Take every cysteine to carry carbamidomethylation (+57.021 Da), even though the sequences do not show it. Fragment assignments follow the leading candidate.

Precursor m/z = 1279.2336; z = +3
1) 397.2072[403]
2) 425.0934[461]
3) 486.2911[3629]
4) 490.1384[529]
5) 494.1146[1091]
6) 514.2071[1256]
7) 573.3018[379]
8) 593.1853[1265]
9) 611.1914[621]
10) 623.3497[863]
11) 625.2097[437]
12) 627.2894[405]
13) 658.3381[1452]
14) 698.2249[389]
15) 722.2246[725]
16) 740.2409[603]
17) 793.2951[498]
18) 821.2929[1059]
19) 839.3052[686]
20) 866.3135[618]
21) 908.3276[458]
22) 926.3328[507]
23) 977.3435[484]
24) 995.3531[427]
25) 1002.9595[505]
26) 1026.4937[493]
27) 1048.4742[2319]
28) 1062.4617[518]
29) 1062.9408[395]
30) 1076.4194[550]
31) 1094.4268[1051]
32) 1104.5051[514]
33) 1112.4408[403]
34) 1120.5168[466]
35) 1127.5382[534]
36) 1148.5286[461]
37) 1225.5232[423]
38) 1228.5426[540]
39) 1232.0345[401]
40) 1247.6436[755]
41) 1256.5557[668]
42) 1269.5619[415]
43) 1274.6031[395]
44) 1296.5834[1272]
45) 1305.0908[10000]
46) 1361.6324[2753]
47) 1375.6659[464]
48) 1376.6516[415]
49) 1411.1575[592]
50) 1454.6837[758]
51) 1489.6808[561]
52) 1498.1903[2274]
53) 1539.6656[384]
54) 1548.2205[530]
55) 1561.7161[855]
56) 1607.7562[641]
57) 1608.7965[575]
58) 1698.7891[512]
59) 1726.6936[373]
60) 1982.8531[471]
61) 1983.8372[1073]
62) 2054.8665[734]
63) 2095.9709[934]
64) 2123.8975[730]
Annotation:
486.2911  y4
623.3497  y5 +H
1026.4937  y9
1127.5382  y10 +T
1274.6031  y11 +F
1375.6659  y12 +T
1561.7161  y14 +GE
1698.7891  y15 +H
2095.9709  y18 +PWN
1048.4742  y18++
1256.5557  y22++
1305.0908  y23++ +P
1361.6324  y24++ +L
1411.1575  y25++ +V
1454.6837  y26++ +S
1498.1903  y27++ +S
1296.5834  y23-NH3++
1489.6808  y27-NH3++
514.2071  int(PGCAQ)
Candidates:
#1 LCGCYSVSSVLPGCAQPWNHGETFTCTAAHPELK with an M+1 precursor (90%)
PTMs: only the fixed ones; Molecular formula: C165H248N46O52S4; Calculated mass: 3833.7059 Da

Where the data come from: Sample organism: Homo sapiens. The sample: material: colon mucosal biopsy (sigmoid colon); clinical group: healthy; treatment: snap frozen; time: 0 min before stabilization; method: label-free nanoLC-MS/MS, Q Exactive Plus, positive HCD. Fragmented using HCD.